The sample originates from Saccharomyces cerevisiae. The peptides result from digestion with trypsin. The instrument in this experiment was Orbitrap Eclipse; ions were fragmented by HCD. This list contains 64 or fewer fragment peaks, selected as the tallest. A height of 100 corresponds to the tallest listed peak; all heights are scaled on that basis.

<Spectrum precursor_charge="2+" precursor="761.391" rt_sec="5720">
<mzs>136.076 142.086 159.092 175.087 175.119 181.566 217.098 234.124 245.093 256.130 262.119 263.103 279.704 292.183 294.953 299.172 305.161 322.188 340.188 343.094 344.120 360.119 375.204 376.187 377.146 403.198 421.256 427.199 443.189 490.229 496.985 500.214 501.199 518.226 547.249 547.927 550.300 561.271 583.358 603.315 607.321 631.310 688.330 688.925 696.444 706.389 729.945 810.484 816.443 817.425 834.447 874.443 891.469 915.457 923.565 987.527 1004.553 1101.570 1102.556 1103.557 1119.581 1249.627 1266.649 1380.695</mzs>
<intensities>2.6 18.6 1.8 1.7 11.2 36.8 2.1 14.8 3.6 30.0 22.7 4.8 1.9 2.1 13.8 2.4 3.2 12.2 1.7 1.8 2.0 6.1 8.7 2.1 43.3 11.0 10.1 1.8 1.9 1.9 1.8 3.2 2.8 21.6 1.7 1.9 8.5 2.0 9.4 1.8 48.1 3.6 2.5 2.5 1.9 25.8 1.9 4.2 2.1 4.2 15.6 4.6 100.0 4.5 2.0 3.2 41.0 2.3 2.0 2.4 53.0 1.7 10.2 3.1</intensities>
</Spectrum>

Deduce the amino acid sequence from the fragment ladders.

At charge 2+, a precursor m/z of 761.391 gives a neutral mass of 1520.767 Da.

y ions in order from the C-terminus, measured from water plus a proton (19.018):
y1 175.119: +156.101 = R
y2 322.188: +147.069 = F
y3 421.256: +99.068 = V
y4 550.300: +129.044 = E
y5 607.321: +57.021 = G
y6 706.389: +99.068 = V
y7 834.447: +128.058 = Q
y8 891.469: +57.022 = G
y9 1004.553: +113.084 = L/I
y10 1119.581: +115.028 = D
y11 1266.649: +147.068 = F
y12 1380.695: +114.046 = N
Gap from the last y ion to MH+: 141.08 = V with the terminal +42.01

Series: b; read from: N-terminus; start: a proton (1.007):
b1 142.086: +141.079 = V with the terminal +42.01
b2 256.130: +114.044 = N
b3 403.198: +147.068 = F
b4 518.226: +115.028 = D
b5 631.310: +113.084 = L/I
b6 688.330: +57.020 = G
b8 915.457: +227.127 = a gap that fits A + R, or L/I + N, or Q + V (order open)

With a calculated mass of 1520.762 Da, [Acetyl]-VNFDLGQVGEVFR is the matched peptide. Telling L from I takes more than these masses.

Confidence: very high, 99%
Fragment ions: 891.469: y8 | 1119.581: y10 | 607.321: y5 | 377.146: int. NFD | 1004.553: y9 | 256.130: b2 | 706.389: y6 | 262.119: int. NF | 518.226: b4 | 142.086: b1 | 834.447: y7 | 234.124: int. NF-28 | 322.188: y2 | 175.119: y1 | 403.198: b3 | 1266.649: y11 | 421.256: y3 | 375.204: a3 | 550.300: y4 | 263.103: int. FD | 874.443: y8-17 | 915.457: b8 | 817.425: y7-17 | 631.310: b5 | 305.161: y2-17 | 987.527: y9-17 | 500.214: b4-18 | 1380.695: y12 | 501.199: b4-17 | 688.330: b6 | 1103.557: y10-17 13C | 299.172: int. LGQ | 1101.570: y10-18 | 816.443: y7-18 | 376.187: int. FDL | 1102.556: y10-17 | 490.229: a4 | 603.315: a5 | 1249.627: y11-17